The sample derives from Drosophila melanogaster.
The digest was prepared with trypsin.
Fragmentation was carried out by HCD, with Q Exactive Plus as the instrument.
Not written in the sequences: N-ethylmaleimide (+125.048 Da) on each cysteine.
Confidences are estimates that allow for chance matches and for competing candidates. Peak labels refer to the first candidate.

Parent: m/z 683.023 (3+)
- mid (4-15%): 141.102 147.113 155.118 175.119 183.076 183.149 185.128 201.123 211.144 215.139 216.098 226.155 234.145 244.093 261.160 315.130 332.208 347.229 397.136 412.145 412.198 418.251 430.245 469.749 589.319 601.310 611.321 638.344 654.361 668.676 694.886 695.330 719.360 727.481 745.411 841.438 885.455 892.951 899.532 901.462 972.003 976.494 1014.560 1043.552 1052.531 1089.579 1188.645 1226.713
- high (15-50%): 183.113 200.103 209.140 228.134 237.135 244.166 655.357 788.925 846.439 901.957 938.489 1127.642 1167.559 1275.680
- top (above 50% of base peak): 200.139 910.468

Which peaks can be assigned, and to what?
200.14 = a2; 910.47 = y16++; 901.96 = y16-NH3++; 846.44 = y15++; 1275.68 = y11; 228.13 = b2; 788.93 = y14++; 183.11 = internal IS-H2O; 901.46 = y16-H2O++; 1089.58 = y9; 976.49 = y8; 234.15 = y2; 638.34 = y11++; 147.11 = y1; 694.89 = y12++; 244.09 = internal QD; 215.14 = internal TI; 719.36 = y6; 347.23 = y3; 1188.65 = y10; 745.41 = y13++; 201.12 = internal IS; 216.10 = internal QD-CO

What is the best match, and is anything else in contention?
NIQDSTISVIEKNEEISK (99%)
Further peaks fit a co-eluting peptide: AQDNPWPQWPK, 2+, precursor 683.83. Ions: 200.10 = b2; 244.17 = y2; 315.13 = b3; 430.25 = y3; 655.36 = y5; 841.44 = y6; 938.49 = y7; 1052.53 = y8; 1167.56 = y9